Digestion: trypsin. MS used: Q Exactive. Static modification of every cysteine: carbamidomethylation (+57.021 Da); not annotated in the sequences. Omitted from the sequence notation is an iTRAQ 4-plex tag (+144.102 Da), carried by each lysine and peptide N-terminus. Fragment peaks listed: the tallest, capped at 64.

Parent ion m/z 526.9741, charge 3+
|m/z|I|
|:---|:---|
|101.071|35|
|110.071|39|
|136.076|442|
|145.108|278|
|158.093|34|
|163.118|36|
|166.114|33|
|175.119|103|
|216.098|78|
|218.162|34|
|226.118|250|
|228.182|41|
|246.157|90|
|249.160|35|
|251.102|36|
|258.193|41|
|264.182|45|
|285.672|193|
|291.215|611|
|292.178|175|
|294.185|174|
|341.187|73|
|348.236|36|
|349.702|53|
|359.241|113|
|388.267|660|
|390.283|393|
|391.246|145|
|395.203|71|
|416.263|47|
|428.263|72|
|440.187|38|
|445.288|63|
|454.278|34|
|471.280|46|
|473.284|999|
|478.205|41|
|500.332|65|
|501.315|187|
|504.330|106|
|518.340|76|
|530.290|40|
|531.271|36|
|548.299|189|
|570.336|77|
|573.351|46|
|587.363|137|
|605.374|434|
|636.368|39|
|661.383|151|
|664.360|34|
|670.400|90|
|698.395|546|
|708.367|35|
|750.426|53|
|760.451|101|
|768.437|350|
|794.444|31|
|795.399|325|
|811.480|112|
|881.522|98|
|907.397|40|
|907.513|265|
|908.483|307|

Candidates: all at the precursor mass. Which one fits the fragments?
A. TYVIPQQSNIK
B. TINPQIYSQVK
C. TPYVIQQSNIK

Answer: B
Matched b and y ions: 4 for A, 12 for B and 4 for C.

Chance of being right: 99%
Explained peaks: 291.215: y1, 390.283: y2, 518.340: y3, 605.374: y4, 768.437: y5, 881.522: y6, 246.157: b1, 359.241: b2, 473.284: b3, 570.336: b4, 698.395: b5, 811.480: b6, 500.332: y3-H2O, 501.315: y3-NH3, 587.363: y4-H2O, 294.185: y4-H2O++, 750.426: y5-H2O, 218.162: a1, 445.288: a3, 670.400: a5, 216.098: int SQ, 226.118: int PQ, 251.102: int YS, 101.071: immonium Q, 136.076: immonium Y, 145.108: intact tag